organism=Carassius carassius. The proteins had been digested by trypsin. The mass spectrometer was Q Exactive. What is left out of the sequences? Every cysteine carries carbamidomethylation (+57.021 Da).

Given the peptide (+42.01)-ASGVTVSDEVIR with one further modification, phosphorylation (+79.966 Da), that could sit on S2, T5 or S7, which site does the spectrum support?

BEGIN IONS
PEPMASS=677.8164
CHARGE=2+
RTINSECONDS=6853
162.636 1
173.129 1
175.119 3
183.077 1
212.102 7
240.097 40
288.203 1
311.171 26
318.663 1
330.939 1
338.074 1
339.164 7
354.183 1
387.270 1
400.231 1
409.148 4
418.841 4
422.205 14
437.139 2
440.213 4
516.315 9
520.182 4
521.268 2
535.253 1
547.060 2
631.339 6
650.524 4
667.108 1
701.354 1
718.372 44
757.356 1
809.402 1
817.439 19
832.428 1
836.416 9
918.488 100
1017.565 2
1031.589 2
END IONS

The peptide is (+42.01)-AS(+79.97)GVTVSDEVIR; the site is S2. Ion(s) b4 at 437.139, y8 at 918.488 and y9 at 1017.565: match for S2, no match for T5. A modification at S2 accounts for y6 at 718.372, y7 at 817.439 and y8 at 918.488, whereas one at S7 does not.

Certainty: firm
What each peak is: 175.12 -> y1 | 288.20 -> y2 | 387.27 -> y3 | 516.32 -> y4 | 631.34 -> y5 | 718.37 -> y6 | 817.44 -> y7 | 918.49 -> y8 | 1017.57 -> y9 | 338.07 -> b3 | 437.14 -> b4 | 183.08 -> b2-H3PO4 | 240.10 -> b3-H3PO4 | 339.16 -> b4-H3PO4 | 440.21 -> b5-H3PO4 | 520.18 -> b5-H2O | 409.15 -> a4